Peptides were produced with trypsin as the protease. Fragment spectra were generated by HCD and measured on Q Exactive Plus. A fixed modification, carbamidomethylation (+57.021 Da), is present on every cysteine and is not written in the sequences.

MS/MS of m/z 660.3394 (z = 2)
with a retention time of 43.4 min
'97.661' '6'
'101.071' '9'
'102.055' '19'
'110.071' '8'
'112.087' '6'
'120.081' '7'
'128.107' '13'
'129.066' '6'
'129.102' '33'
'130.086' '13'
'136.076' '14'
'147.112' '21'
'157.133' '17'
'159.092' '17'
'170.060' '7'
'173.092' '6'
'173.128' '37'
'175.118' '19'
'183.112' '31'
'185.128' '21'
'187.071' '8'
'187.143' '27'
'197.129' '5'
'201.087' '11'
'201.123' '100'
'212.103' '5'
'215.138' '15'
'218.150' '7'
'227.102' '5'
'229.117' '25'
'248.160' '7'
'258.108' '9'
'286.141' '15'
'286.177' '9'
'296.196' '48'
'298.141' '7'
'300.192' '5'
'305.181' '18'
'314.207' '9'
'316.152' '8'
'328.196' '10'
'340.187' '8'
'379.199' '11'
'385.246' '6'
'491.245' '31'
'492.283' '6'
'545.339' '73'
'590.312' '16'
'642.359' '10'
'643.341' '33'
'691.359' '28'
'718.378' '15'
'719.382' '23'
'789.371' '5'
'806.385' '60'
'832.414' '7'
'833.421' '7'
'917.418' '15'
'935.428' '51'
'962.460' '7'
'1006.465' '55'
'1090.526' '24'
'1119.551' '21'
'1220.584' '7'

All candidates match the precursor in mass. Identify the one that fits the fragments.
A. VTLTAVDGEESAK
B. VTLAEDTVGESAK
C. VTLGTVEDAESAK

The answer is B.

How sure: secure
Interpreted peaks:
| m/z | ion |
|---|---|
| 147.112 | y(1) +K |
| 218.150 | y(2) +A |
| 305.181 | y(3) +S |
| 491.245 | y(5) +GE |
| 590.312 | y(6) +V |
| 691.359 | y(7) +T |
| 806.385 | y(8) +D |
| 935.428 | y(9) +E |
| 1006.465 | y(10) +A |
| 1119.551 | y(11) +L |
| 201.123 | b(2) +VT |
| 314.207 | b(3) +L |
| 385.246 | b(4) +A |
| 129.102 | y(1)-H2O |
| 130.086 | y(1)-NH3 |
| 917.418 | y(9)-H2O |
| 183.112 | b(2)-H2O |
| 296.196 | b(3)-H2O |
| 173.128 | a(2) |
| 157.133 | int(LA-CO) |
| 173.092 | int(AE-CO) |
| 185.128 | int(LA) |
| 187.071 | int(GE) |
| 187.143 | int(TL-CO) |
| 197.129 | int(TL-H2O) |
| 201.087 | int(AE) |
| 215.138 | int(TL) |
| 286.141 | int(VGE) |
| 286.177 | int(TLA) |
| 102.055 | E immonium |